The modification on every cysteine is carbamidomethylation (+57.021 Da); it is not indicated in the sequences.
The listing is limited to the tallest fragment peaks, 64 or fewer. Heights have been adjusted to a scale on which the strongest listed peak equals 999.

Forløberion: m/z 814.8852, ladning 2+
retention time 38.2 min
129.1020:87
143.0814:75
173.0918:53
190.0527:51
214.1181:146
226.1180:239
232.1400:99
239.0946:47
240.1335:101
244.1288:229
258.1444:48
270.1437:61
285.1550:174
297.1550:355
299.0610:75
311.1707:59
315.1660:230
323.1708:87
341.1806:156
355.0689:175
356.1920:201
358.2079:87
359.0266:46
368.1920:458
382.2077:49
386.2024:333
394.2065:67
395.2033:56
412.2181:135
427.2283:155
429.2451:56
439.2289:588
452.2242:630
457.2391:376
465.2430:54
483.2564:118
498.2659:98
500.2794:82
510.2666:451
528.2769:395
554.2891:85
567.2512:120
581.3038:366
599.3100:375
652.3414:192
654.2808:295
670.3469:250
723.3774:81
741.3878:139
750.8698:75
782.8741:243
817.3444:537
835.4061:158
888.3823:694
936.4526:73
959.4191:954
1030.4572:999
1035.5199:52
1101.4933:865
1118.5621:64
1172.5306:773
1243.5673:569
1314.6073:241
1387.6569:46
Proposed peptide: AATAAAAAAAAYSDGYGR
Conf.: 0.99
Modifications: none
Monoisotopic mass: 1627.7590 Da
Explained intensity: 82%
Cleavages seen: 15 of 17
From protein: RNA binding protein fox-1 homolog 2 (RBFOX2, O43251)
Observed mass: 1627.756 Da
Peak assignments: 143.0814 = b2, 173.0918 = int(AT), 214.1181 = int(AAA), 226.1180 = b3-H2O, 232.1400 = y2, 244.1288 = b3, 285.1550 = int(AAAA), 297.1550 = b4-H2O, 315.1660 = b4, 358.2079 = a5, 368.1920 = b5-H2O, 386.2024 = b5, 395.2033 = y3, 429.2451 = a6, 439.2289 = b6-H2O, 452.2242 = y4, 457.2391 = b6, 500.2794 = a7, 510.2666 = b7-H2O, 528.2769 = b7, 567.2512 = y5, 581.3038 = b8-H2O, 599.3100 = b8, 652.3414 = b9-H2O, 654.2808 = y6, 670.3469 = b9, 723.3774 = b10-H2O, 741.3878 = b10, 817.3444 = y7, 888.3823 = y8, 959.4191 = y9, 1030.4572 = y10, 1101.4933 = y11, 1172.5306 = y12, 1243.5673 = y13, 1314.6073 = y14

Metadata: Organism of origin: Homo sapiens. Spectra were acquired by HCD fragmentation.